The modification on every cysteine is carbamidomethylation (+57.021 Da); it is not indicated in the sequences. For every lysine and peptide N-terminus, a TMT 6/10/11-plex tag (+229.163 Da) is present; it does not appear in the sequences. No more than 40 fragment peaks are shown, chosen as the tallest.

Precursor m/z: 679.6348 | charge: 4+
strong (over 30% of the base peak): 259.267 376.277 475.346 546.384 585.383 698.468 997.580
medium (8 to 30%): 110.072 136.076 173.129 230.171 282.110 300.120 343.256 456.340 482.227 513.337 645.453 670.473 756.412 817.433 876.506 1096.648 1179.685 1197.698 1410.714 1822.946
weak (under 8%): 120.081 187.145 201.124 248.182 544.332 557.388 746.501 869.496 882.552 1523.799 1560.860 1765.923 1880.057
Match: LLEIPSDVTVTLN[+0.9840]DNNTVAVK picked at isotope +1, 30%; alternatively LLEIPSDVTVTLNDN[+0.9840]NTVAVK picked at isotope +1, 30%; alternatively LLEIPSDVTVTLN[+0.9840]DN[+0.9840]NTVAVK, 10%; alternatively LLEIPSDVTVTLN[+0.9840]DNN[+0.9840]TVAVK, 10%
Precursor neutral mass: 2714.510 Da (M+1 peak)
Ions assigned (first sequence):
internal VT-CO 173.129
internal VT 201.124
cleaved tag 230.171
internal PSD-H2O 282.110
internal PSD 300.120
b1 343.256
y1 376.277
b2 456.340
y2 475.346
y3 546.384
a3 557.388
b3 585.383
y4 645.453
a4 670.473
b4 698.468
y5 746.501
b6 882.552
b7 997.580
b8 1096.648
b9-H2O 1179.685
b9 1197.698

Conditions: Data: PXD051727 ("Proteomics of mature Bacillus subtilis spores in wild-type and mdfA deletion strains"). Biological source: Bacillus subtilis PY79. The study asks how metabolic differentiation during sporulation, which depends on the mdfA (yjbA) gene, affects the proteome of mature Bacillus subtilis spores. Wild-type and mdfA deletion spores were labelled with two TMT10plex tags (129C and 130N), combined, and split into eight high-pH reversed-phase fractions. Sample conditions: strain: PY79; material: mature spores; extract: high pH reversed-phase peptide fraction; fraction: 4. Proteins were subjected to digestion with trypsin. For these measurements the instrument was Orbitrap Fusion.